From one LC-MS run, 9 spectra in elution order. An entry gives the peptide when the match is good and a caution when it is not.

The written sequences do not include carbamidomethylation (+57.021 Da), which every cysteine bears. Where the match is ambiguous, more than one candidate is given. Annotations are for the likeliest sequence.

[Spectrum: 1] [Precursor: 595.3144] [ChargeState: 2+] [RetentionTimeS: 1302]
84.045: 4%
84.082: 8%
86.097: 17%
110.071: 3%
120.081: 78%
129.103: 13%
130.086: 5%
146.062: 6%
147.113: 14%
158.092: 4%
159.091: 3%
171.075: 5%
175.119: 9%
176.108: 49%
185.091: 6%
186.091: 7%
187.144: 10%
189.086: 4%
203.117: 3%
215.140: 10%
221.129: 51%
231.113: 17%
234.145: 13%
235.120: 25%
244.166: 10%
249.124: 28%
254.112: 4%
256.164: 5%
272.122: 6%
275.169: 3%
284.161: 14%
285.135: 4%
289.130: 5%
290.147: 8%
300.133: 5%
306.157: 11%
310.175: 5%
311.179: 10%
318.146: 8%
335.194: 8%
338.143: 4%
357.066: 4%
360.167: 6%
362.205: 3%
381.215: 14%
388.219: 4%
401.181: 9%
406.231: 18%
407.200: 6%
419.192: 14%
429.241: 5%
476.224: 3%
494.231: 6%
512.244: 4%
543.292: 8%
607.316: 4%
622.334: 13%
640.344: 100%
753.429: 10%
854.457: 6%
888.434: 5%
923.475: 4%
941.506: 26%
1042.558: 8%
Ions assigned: 84.082 (imm. K-NH3), 86.097 (imm. L/I), 110.071 (imm. H), 120.081 (imm. F), 129.103 (y1-H2O), 130.086 (y1-NH3), 147.113 (y1), 171.075 (internal-TS-H2O), 187.144 (internal-TI-CO), 189.086 (internal-TS), 215.140 (internal-TI), 221.129 (a2), 231.113 (b2-H2O), 234.145 (y2), 235.120 (internal-PH), 249.124 (b2), 306.157 (internal-PHA), 318.146 (b3-H2O), 335.194 (y3), 388.219 (y4-H2O), 406.231 (y4), 419.192 (b4-H2O), 543.292 (y5), 622.334 (y6-H2O), 640.344 (y6), 753.429 (y7), 941.506 (y9), 1042.558 (y10)
Best hit: FTSTIPHATSK - 99%
Explained intensity: 68%; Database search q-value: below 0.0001; Protein's organism: Gibberella zeae; Neutral mass: 1188.614 Da

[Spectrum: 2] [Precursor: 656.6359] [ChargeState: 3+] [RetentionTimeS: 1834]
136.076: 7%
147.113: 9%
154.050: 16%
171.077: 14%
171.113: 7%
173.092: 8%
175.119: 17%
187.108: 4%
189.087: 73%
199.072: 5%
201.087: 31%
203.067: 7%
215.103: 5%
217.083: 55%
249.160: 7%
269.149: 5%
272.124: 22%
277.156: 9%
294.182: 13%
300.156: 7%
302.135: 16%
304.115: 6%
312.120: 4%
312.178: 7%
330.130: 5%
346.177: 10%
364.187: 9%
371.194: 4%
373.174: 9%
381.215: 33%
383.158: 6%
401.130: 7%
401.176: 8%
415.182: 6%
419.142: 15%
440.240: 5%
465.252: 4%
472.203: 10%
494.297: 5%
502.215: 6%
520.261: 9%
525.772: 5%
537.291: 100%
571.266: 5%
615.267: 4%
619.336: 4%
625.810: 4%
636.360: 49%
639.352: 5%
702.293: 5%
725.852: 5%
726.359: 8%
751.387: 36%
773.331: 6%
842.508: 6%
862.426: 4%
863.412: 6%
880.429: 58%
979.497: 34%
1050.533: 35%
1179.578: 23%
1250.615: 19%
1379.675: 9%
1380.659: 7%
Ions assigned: 171.113 (internal-VA), 173.092 (internal-AE-CO), 175.119 (y1), 187.108 (internal-DV-CO), 189.087 (a2), 199.072 (b2-H2O), 201.087 (internal-AE), 203.067 (internal-SD), 215.103 (internal-DV), 217.083 (b2), 269.149 (y4^2), 272.124 (internal-AEA), 300.156 (internal-VAE), 302.135 (internal-SDV), 304.115 (b3), 312.120 (internal-EAE-H2O), 312.178 (y2), 330.130 (internal-EAE), 371.194 (internal-VAEA), 373.174 (internal-SDVA), 401.130 (b4-H2O), 415.182 (internal-DVAE), 419.142 (b4), 440.240 (y3), 520.261 (y4-NH3), 525.772 (y9^2), 537.291 (y4), 619.336 (y5-NH3), 625.810 (y11^2), 636.360 (y5), 725.852 (y13^2), 726.359 (y13^2 isotope), 751.387 (y6), 862.426 (y7-H2O), 880.429 (y7), 979.497 (y8), 1050.533 (y9), 1179.578 (y10), 1250.615 (y11)
Best hit: SESDVAEAEAVEDVPQHR - 99%
Explained intensity: 77%; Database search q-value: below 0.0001; Protein's organism: Gibberella zeae; Neutral mass: 1966.886 Da

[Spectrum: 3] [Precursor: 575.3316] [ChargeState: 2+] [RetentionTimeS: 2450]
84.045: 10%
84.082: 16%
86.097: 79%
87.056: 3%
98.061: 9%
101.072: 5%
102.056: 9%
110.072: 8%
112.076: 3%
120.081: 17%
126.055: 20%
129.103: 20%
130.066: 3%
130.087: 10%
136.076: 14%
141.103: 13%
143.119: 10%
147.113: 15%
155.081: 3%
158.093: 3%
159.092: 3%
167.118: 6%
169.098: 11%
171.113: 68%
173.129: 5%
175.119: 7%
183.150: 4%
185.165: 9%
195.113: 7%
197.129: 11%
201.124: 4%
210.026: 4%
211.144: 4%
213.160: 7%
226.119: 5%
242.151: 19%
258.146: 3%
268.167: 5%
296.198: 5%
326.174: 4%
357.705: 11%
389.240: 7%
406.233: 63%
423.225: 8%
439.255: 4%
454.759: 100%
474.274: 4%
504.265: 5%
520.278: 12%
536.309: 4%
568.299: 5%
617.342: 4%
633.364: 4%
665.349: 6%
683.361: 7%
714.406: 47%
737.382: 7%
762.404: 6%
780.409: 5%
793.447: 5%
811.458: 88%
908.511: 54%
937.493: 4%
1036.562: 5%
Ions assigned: 84.045 (imm. E-H2O), 84.082 (imm. K-NH3), 86.097 (imm. L/I), 102.056 (imm. E), 129.103 (y1-H2O), 130.087 (y1-NH3), 141.103 (internal-AP-CO), 143.119 (a2), 147.113 (y1), 167.118 (internal-PP-CO), 169.098 (internal-AP), 171.113 (b2), 183.150 (internal-PL-CO), 195.113 (internal-PP), 211.144 (internal-PL), 226.119 (internal-GAP), 242.151 (b3), 258.146 (y2-H2O), 326.174 (internal-PLD), 357.705 (y6^2), 389.240 (y3), 406.233 (y7^2), 423.225 (internal-PPLD), 439.255 (internal-PLDL), 454.759 (y8^2), 504.265 (y4), 520.278 (internal-PPPLD), 536.309 (internal-PPLDL), 568.299 (internal-PLDLE), 633.364 (internal-PPPLDL), 665.349 (internal-PPLDLE), 714.406 (y6), 793.447 (y7-H2O), 811.458 (y7), 908.511 (y8), 1036.562 (y10)
Best hit: LGAPPPLDLEK - 99%
Explained intensity: 80%; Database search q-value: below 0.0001; Protein's organism: Gibberella zeae; Neutral mass: 1148.649 Da

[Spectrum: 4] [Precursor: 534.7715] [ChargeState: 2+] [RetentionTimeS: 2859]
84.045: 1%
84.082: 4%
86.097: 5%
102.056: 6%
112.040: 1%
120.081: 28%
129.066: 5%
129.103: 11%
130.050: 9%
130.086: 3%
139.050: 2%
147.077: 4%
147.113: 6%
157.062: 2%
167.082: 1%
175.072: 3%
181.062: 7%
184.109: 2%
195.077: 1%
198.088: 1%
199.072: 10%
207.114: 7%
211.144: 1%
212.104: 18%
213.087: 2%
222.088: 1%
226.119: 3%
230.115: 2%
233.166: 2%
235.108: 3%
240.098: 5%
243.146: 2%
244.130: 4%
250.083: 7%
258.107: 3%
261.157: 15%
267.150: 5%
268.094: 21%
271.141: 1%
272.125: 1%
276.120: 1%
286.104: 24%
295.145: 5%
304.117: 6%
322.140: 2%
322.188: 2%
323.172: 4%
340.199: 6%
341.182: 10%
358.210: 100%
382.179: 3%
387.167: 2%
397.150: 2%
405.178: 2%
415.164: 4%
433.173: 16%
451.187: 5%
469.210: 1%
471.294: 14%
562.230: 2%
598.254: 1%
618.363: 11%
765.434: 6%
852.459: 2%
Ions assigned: 84.082 (imm. K-NH3), 86.097 (imm. L/I), 102.056 (a1), 120.081 (imm. F), 129.103 (y1-H2O), 130.050 (b1), 130.086 (y1-NH3), 147.077 (internal-SS-CO), 147.113 (y1), 157.062 (internal-SS-H2O), 175.072 (internal-SS), 184.109 (internal-PN-CO), 199.072 (b2-H2O), 207.114 (internal-SF-CO), 211.144 (internal-IP), 212.104 (internal-PN), 235.108 (internal-SF), 243.146 (y2-H2O), 244.130 (y2-NH3), 261.157 (y2), 267.150 (internal-FF-CO), 276.120 (a3), 286.104 (b3-H2O), 295.145 (internal-FF), 304.117 (b3), 322.140 (internal-SSF), 340.199 (y3-H2O), 341.182 (y3-NH3), 358.210 (y3), 382.179 (internal-SFF), 433.173 (b4-H2O), 451.187 (b4), 469.210 (internal-SSFF), 471.294 (y4), 598.254 (b5), 618.363 (y5), 765.434 (y6), 852.459 (y7)
Best hit: (ac)-SSSFFIPNK - 99%
Explained intensity: 81%; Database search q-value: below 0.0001; Protein's organism: Gibberella zeae; Neutral mass: 1067.528 Da

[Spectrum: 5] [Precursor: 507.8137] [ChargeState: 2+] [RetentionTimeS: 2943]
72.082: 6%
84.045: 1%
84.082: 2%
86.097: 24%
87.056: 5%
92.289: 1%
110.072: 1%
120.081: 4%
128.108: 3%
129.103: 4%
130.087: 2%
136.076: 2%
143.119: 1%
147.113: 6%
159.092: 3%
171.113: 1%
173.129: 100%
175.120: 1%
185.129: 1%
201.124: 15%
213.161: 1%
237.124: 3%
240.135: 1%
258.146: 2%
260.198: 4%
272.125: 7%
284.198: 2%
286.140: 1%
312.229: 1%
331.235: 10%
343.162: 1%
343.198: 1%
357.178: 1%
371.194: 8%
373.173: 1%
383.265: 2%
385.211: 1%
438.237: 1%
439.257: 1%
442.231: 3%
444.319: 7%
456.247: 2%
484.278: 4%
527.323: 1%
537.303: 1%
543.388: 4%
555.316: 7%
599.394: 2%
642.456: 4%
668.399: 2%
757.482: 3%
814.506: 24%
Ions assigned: 72.082 (imm. V), 84.082 (imm. K-NH3), 86.097 (imm. L/I), 129.103 (y1-H2O), 130.087 (y1-NH3), 143.119 (internal-LG-CO), 147.113 (y1), 171.113 (internal-LG), 173.129 (a2), 185.129 (internal-IA), 201.124 (b2), 213.161 (internal-VI), 240.135 (b3-H2O), 258.146 (b3), 260.198 (y2), 272.125 (internal-GDV), 284.198 (internal-VIA), 286.140 (internal-LGD), 312.229 (internal-VVI), 331.235 (y3), 371.194 (internal-GDVV), 373.173 (b4), 383.265 (internal-VVIA), 385.211 (internal-LGDV), 444.319 (y4), 543.388 (y5), 642.456 (y6), 757.482 (y7), 814.506 (y8)
Best hit: SLGDVVIALK - 99%
Explained intensity: 82%; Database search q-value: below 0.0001; Neutral mass: 1013.613 Da

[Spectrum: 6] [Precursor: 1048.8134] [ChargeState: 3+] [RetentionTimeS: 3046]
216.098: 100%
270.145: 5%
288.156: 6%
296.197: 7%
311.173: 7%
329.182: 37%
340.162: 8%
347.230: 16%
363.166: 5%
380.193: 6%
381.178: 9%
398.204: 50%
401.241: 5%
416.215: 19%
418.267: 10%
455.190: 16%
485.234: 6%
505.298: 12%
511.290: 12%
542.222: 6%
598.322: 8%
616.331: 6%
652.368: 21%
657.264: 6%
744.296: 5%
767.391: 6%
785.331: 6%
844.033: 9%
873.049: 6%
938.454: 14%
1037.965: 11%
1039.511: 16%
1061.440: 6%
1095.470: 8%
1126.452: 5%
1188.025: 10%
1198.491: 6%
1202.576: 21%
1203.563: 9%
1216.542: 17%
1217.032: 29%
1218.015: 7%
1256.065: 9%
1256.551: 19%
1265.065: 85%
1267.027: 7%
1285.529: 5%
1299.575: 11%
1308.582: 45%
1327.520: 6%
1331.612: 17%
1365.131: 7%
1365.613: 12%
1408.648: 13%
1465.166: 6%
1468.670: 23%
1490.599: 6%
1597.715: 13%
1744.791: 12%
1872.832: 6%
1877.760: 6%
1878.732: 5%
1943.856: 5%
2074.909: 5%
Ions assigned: 216.098 (b2), 270.145 (internal-SIS-H2O), 288.156 (internal-SIS), 311.173 (b3-H2O), 329.182 (b3), 340.162 (internal-PGGQ), 347.230 (y3), 398.204 (b4-H2O), 401.241 (y4-NH3), 416.215 (b4), 418.267 (y4), 455.190 (internal-PGGQD), 505.298 (y5), 511.290 (b5-H2O), 598.322 (b6-H2O), 616.331 (b6), 652.368 (y6), 767.391 (y7), 938.454 (y9), 1037.965 (y18^2), 1039.511 (y10), 1095.470 (y19^2), 1188.025 (y21^2), 1202.576 (y11), 1216.542 (y22^2), 1256.065 (y23-H2O^2), 1256.551 (y23-NH3^2), 1265.065 (y23^2), 1299.575 (y24-H2O^2), 1308.582 (y24^2), 1331.612 (y12), 1365.131 (y25^2), 1408.648 (y26^2), 1465.166 (y27^2), 1468.670 (y13), 1597.715 (y14), 1744.791 (y15), 1872.832 (y16), 1943.856 (y17), 2074.909 (y18)
Best hit: SQLSISPGGQDMAQFEHEYTGNDFSASLK - 99%
Explained intensity: 80%; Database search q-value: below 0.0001; Protein's organism: Gibberella zeae; Neutral mass: 3143.418 Da

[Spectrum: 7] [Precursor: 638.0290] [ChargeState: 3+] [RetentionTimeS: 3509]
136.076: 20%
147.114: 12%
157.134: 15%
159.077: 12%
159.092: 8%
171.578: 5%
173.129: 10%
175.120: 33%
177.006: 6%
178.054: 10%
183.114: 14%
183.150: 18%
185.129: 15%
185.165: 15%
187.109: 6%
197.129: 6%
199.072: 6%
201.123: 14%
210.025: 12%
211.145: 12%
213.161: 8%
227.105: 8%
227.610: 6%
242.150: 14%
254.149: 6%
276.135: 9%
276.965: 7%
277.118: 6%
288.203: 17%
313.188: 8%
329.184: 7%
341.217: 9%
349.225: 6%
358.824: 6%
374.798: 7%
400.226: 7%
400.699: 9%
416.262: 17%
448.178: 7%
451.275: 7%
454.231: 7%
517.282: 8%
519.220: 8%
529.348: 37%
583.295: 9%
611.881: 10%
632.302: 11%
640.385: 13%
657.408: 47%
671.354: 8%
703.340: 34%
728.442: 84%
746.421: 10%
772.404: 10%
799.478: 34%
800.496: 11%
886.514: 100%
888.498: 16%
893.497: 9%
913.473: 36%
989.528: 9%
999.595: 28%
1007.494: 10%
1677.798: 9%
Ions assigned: 157.134 (a2), 159.077 (internal-SA), 173.129 (internal-LS-CO), 175.120 (y1), 183.114 (internal-LS-H2O), 183.150 (internal-PI-CO), 185.129 (b2), 201.123 (internal-LS), 211.145 (internal-PI), 242.150 (internal-QL), 276.135 (internal-FQ), 288.203 (y2), 313.188 (internal-AQL), 416.262 (y3), 517.282 (b5), 529.348 (y4), 632.302 (b6), 640.385 (y5-NH3), 657.408 (y5), 703.340 (b7), 728.442 (y6), 799.478 (y7), 886.514 (y8), 913.473 (b9), 999.595 (y9)
Best hit: IAFQGDAPILSAAQLQIR - 99%
Explained intensity: 66%; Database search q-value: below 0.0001; Protein's organism: Gibberella zeae; Neutral mass: 1911.065 Da

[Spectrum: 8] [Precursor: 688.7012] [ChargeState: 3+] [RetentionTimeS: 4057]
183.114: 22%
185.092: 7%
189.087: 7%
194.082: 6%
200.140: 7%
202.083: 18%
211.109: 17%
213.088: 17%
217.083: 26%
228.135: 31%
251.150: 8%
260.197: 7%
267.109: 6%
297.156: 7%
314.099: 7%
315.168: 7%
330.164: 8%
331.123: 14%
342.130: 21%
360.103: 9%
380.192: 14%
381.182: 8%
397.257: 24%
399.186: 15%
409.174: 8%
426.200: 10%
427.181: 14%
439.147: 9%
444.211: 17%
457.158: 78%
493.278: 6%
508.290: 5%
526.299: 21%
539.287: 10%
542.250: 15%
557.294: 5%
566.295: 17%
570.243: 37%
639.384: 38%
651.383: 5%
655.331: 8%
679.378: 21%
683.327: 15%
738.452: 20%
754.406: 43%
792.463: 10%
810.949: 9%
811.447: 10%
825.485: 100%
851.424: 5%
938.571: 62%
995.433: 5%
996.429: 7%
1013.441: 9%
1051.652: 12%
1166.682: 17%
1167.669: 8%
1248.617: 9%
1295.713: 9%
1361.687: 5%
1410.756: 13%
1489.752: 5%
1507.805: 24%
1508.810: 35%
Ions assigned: 185.092 (internal-PD-CO), 189.087 (internal-SE-CO), 200.140 (a2), 202.083 (internal-NS), 211.109 (b2-NH3), 213.088 (internal-PD), 217.083 (internal-SE), 228.135 (b2), 251.150 (internal-HI), 260.197 (y2), 267.109 (internal-EH), 297.156 (b3-H2O), 315.168 (b3), 330.164 (internal-SEL), 331.123 (internal-NSE), 342.130 (internal-PDE), 360.103 (internal-DED), 380.192 (internal-IEH), 397.257 (y3), 426.200 (b4-H2O), 427.181 (b4-NH3), 444.211 (b4), 457.158 (internal-PDED), 493.278 (internal-IEHI), 508.290 (y4-H2O), 526.299 (y4), 539.287 (b5-H2O), 557.294 (b5), 570.243 (internal-PDEDI), 639.384 (y5), 683.327 (internal-PDEDIL), 738.452 (y6), 754.406 (y13^2), 810.949 (y14^2), 811.447 (y14^2 isotope), 825.485 (y7), 938.571 (y8), 995.433 (b9-H2O), 1013.441 (b9), 1051.652 (y9), 1166.682 (y10), 1295.713 (y11), 1410.756 (y12), 1507.805 (y13), 1508.810 (y13 isotope)
Best hit: LNSELPDEDILSVIEHIK - 99%
Explained intensity: 82%; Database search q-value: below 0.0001; Neutral mass: 2063.082 Da

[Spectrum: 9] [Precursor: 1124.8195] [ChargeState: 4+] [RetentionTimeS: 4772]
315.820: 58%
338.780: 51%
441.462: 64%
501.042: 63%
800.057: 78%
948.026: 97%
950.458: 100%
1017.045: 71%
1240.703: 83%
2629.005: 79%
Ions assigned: 948.026 (b17^2), 950.458 (y9)
Best hit: KLQINLVVEDEKISVADLEEEIQEFEDYVQSTDVAAMQK - 60%
Neutral mass: 4495.249 Da

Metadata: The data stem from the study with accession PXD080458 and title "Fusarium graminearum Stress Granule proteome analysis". The sample was sourced from Fusarium graminearum. Proteolysis was carried out with trypsin. Run on Q Exactive.